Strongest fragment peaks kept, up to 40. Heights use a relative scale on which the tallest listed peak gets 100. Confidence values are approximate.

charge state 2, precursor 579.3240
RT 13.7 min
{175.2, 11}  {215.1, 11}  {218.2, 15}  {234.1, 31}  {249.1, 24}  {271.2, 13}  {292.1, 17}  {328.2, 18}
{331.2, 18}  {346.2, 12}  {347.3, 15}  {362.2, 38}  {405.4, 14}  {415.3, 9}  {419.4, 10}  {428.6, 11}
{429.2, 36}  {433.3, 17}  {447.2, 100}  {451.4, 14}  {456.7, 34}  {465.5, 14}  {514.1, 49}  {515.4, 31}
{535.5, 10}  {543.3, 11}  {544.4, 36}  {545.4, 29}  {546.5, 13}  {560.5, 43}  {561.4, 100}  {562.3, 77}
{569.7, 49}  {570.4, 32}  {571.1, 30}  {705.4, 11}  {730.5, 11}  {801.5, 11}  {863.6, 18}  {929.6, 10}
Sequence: MPQAAIEAAKK
Certainty: 0.99
Modified residues: none
Theoretical neutral mass: 1156.6274 Da
Matched intensity: 18%
Cleavages seen: 5 of 10
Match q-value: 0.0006
Observed mass: 1156.633 Da
Order taken from the database: A5-A8, A9-K11
Marked peaks: 328.2 is y3-H2O | 346.2 is y3 | 465.5 is y9 2+ | 514.1 is y10 2+ | 570.4 is precursor-H2O 2+ | 571.1 is precursor-NH3 2+ | 730.5 is y7 | 801.5 is y8 | 929.6 is y9

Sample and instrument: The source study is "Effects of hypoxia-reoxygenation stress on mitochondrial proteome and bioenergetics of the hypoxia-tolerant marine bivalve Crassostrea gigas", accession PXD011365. The specimen is from Magallana gigas. Conditions of this sample: material: gill mitochondria. enzyme=trypsin. Peptides were fragmented with CID. Low-resolution MS/MS; allow 0.5 m/z on fragment masses.